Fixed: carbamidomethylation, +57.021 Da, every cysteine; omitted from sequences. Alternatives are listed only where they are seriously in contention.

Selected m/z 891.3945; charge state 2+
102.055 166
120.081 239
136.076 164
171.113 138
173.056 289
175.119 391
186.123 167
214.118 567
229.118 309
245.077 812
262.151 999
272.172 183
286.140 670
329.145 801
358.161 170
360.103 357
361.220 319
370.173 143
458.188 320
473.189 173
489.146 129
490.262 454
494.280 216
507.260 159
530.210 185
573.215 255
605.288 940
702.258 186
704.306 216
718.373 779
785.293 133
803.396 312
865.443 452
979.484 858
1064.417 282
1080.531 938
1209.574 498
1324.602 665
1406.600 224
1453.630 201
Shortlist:
1) (+43.01)-GLDEDETNFLDEVSR - confident, 99%
Elemental formula: C73H112N20O32; Error: -0.4 ppm; Explained intensity: 80%; Bond coverage: 13 of 14; Protein: PSME3-interacting protein (PSME3IP1, Q9GZU8); Protein positions: 81-95; Precursor neutral mass: 1780.774 Da; Residues the ladder does not order: G1-L2
Assignments:
102.055 166 immonium E
120.081 239 immonium F
136.076 164 unknown
171.113 138 unknown
173.056 289 unknown
175.119 391 y1
186.123 167 a2
214.118 567 b2
229.118 309 int(LD)
245.077 812 int(DE)
262.151 999 y2
272.172 183 unknown
286.140 670 unknown
329.145 801 b3
358.161 170 int(LDE)
360.103 357 int(DED)
361.220 319 y3
370.173 143 unknown
458.188 320 b4
473.189 173 int(LDED)
489.146 129 int(DEDE)
490.262 454 y4
494.280 216 unknown
507.260 159 unknown
530.210 185 unknown
573.215 255 b5
605.288 940 y5
702.258 186 b6
704.306 216 unknown
718.373 779 y6
785.293 133 b7-18
803.396 312 unknown
865.443 452 y7
979.484 858 y8
1064.417 282 b9
1080.531 938 y9
1209.574 498 y10
1324.602 665 y11
1406.600 224 unknown
1453.630 201 unknown

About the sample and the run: The analysed material came from Homo sapiens. The sample: material: cells; strain: 143B.TK- and its rho0 derivative (mixed); method: SILAC labelling, Q Exactive; silac mix: rho0 cells versus parental 143B.TK- cells. The enzyme used for digestion was trypsin. Peptide fragmentation: HCD.